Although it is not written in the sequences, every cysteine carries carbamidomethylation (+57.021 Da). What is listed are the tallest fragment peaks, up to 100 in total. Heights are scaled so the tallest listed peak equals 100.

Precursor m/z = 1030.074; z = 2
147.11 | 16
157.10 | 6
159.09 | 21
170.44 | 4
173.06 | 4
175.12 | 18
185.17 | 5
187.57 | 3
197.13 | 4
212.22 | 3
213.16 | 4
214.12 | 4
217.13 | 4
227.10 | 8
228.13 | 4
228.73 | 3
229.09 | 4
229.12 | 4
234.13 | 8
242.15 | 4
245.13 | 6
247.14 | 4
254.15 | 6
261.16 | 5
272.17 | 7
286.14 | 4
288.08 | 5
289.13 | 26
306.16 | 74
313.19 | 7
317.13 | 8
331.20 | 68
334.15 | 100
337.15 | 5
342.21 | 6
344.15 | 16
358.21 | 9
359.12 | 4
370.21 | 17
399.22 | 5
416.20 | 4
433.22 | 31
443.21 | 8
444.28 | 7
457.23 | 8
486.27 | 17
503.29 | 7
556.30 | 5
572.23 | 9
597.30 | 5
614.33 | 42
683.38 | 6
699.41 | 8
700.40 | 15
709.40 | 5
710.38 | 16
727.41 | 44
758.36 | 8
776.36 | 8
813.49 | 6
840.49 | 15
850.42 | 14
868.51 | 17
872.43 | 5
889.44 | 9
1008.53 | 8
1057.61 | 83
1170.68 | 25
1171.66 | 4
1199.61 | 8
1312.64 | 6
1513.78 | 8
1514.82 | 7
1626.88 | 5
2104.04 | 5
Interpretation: WFVLDDILPFLQQIPSK - 90%
Theoretical neutral mass: 2058.1190 Da
Intensity explained: 68%
Cleavages seen: 10 of 16
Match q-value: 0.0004
Observed mass: 2058.133 Da
Residues the ladder does not order: W1-F2, L4-D6, P9-F10, P15-S16
Peak assignments: y1+ (147.11), y3+ (331.20), y4+ (444.28), y6+ (700.40), y7+ (813.49), y9+ (1057.61), y10+ (1170.68), y14+ (1626.88), b2+ (334.15), b3+ (433.22), b6+ (776.36), b7+ (889.44), y3-H2O+ (313.19), y6-NH3+ (683.38), b6-H2O+ (758.36), a2+ (306.16), int(PF-CO) (217.13), int(LD) (229.12), int(LQ) (242.15), int(PF) (245.13), int(FV) (247.14), int(LDD) (344.15), int(LPF) (358.21), int(LQQ) (370.21), int(VLDD) (443.21), int(LDDI) (457.23), int(PFLQ) (486.27), int(PFLQQ) (614.33), int(PFLQQI) (727.41), W immonium (159.09)

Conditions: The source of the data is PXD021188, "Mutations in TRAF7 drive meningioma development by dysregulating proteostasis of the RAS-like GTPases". Biological source: Homo sapiens. The sample: material: primary meningeal cells; extract: tryptic digest, total proteome. Digestion was done with trypsin. Measurements were performed with Q Exactive HF as the instrument.